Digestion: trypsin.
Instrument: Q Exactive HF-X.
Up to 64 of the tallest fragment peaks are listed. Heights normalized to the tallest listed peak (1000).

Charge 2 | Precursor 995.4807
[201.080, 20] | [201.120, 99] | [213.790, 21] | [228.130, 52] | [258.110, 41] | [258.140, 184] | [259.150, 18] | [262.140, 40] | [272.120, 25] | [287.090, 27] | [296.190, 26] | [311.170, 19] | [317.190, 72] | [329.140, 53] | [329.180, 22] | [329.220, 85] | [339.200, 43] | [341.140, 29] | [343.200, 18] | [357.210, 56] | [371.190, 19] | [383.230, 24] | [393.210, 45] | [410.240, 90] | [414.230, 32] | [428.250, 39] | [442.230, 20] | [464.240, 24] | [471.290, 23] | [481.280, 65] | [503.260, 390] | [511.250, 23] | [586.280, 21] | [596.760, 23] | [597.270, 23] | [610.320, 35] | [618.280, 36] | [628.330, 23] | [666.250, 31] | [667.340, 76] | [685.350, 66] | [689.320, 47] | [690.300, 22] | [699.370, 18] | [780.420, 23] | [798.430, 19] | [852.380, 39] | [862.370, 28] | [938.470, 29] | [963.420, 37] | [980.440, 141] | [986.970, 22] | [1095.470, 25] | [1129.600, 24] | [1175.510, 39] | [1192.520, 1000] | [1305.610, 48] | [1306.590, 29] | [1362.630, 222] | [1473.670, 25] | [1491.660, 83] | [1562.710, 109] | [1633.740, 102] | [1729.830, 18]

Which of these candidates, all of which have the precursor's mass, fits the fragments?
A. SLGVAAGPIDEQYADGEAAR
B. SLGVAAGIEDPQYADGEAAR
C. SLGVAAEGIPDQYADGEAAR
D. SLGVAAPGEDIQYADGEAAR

The answer is C.

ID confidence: 99%
Assignments:
b2: 201.120
int. AEG: 258.110
b3: 258.140
y3: 317.190
a4: 329.220
b4-H2O: 339.200
b4: 357.210
int. VAAE: 371.190
b5-H2O: 410.240
b5: 428.250
b6-H2O: 481.280
y5: 503.260
y11^2: 596.760
b7-H2O: 610.320
y6: 618.280
b7: 628.330
b8-H2O: 667.340
b8: 685.350
y7: 689.320
b9-H2O: 780.420
b9: 798.430
y8: 852.380
y9-NH3: 963.420
y9: 980.440
prec-NH3^2: 986.970
y10: 1095.470
y11-NH3: 1175.510
y11: 1192.520
y12: 1305.610
y13: 1362.630
y14-H2O: 1473.670
y14: 1491.660
y15: 1562.710
y16: 1633.740